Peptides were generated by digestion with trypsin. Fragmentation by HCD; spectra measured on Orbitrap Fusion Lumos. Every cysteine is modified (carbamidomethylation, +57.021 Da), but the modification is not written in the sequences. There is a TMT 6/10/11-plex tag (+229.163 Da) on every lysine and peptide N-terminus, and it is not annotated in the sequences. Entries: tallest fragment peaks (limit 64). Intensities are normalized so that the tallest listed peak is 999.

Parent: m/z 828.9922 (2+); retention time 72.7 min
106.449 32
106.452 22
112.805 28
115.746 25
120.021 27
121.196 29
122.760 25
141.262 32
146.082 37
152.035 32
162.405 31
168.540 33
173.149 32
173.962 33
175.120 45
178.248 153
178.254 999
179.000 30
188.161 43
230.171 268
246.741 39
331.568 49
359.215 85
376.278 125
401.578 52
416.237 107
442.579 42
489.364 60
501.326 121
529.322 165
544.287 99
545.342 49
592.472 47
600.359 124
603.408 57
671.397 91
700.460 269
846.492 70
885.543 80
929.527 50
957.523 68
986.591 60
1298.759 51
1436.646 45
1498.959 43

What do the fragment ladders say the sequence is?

Charge 2+ and m/z 828.9922 put the neutral mass of the precursor at 1655.970 Da.

Series: y; read from: C-terminus; start: water plus a proton (19.018):
y1 376.278: +357.260 = K(+229.16)
y2 489.364: +113.086 = L/I
y ion 603.408: +114.044 = maybe N, or G + G
y ion 700.460: +97.052 = P
y ion 885.543: +185.083 = possibly A + N, or G + Q (order not shown)
y ion 986.591: +101.048 = T
The gap from the last y ion to the whole peptide (MH+) is 670.39, which corresponds to an unresolved gap

Reading the b ions from the N-terminus, with a proton (1.007) as the start:
b1 359.215: +358.208 = E with the terminal +229.16
b2 416.237: +57.022 = G
b3 529.322: +113.085 = L/I
b4 600.359: +71.037 = A
b5 671.397: +71.038 = A
b ion 957.523: +286.126 = an unresolved gap

Putting the steps together: EGLAAT(185.083 Da)P(114.044 Da)LK. This is not a full sequence. Mass does not tell L from I, so L stands for either.

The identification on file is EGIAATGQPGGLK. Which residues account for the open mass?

GQ accounts for the 185.083 gap (calc. 185.080).
GG accounts for the 114.044 gap (calc. 114.043).
Whole peptide: calculated 1655.961 Da, measured 1655.970.

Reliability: 0.99
Assigned peaks: 700.460: y5, 230.171: intact tag, 529.322: b3, 376.278: y1, 600.359: b4, 501.326: a3, 416.237: b2, 671.397: b5, 359.215: b1, 885.543: y7, 957.523: b8, 986.591: y8, 489.364: y2, 603.408: y4, 929.527: a8